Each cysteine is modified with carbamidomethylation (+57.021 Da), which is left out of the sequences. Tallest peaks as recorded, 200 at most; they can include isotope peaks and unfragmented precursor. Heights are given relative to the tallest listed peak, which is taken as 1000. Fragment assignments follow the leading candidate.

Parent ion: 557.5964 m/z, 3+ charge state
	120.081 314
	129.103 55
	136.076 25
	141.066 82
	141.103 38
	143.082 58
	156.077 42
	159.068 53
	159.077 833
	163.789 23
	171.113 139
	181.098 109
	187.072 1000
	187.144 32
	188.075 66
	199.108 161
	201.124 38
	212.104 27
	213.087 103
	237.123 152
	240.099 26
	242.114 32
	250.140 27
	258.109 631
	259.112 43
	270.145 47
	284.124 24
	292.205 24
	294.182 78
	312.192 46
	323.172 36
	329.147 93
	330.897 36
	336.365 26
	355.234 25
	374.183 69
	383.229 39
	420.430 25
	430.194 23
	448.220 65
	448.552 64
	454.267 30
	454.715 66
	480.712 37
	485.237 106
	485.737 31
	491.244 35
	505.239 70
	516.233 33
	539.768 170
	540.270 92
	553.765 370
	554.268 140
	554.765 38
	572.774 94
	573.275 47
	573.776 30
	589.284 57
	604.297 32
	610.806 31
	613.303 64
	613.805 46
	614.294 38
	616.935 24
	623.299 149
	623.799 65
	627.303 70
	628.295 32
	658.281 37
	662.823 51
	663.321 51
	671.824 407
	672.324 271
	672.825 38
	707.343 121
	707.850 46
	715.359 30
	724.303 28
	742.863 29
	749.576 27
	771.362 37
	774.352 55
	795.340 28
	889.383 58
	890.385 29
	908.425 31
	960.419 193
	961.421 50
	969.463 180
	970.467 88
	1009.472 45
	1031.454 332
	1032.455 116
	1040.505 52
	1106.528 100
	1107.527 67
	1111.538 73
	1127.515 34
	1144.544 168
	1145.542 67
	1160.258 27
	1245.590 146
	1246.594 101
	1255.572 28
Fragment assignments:
- Imm-F, 120.081
- internal AA, 143.082
- a2, 159.077
- internal PT-CO, 171.113
- internal PT-H2O, 181.098
- b2, 187.072
- b2 isotope, 188.075
- internal PT, 199.108
- y2, 237.123
- b3-H2O, 240.099
- b3, 258.109
- b3 isotope, 259.112
- internal APT, 270.145
- internal PTL-H2O, 294.182
- internal PTL, 312.192
- b4, 329.147
- y3, 374.183
- internal APTL, 383.229
- internal PTLAA, 454.267
- y8(2+), 480.712
- y9(2+), 516.233
- y10(2+), 572.774
- y10(2+) isotope, 573.275
- y10(2+) 2nd isotope, 573.776
- y11-H2O(2+), 614.294
- y11(2+), 623.299
- y11(2+) isotope, 623.799
- y12-H2O(2+), 662.823
- y12-H2O(2+) isotope, 663.321
- y12(2+), 671.824
- y12(2+) isotope, 672.324
- y12(2+) 2nd isotope, 672.825
- y13(2+), 707.343
- y13(2+) isotope, 707.850
- y14(2+), 742.863
- y6, 774.352
- y7, 889.383
- y7 isotope, 890.385
- y8, 960.419
- y8 isotope, 961.421
- y9, 1031.454
- y9 isotope, 1032.455
- y10-NH3, 1127.515
- y10, 1144.544
- y10 isotope, 1145.542
- y11, 1245.590
- y11 isotope, 1246.594
Leading candidate: DAAAPTLAADREDHFA
Assignment confidence: confident, 99%
Modified residues: none | Molecular formula: C71H107N21O26 | Monoisotopic mass: 1669.7696 Da | Bonds covered: 11 of 15 | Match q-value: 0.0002 | Protein match: Pre-mRNA-processing-splicing factor 8 (LOC113502029, A0A7E5WFK0) | Location: 2349-2364 | Species: Trichoplusia ni | Measured neutral mass: 1669.767 Da

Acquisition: Source organism: Trichoplusia ni. Sample details: strain: High Five cells; material: purified recombinant human UBR4/KCMF1/CALM1 complex with copurified insect proteins; extract: HisTrap affinity and size-exclusion purification. The digestion used Asp-N. Mass spectrometer Orbitrap Exploris 480, fragmentation HCD.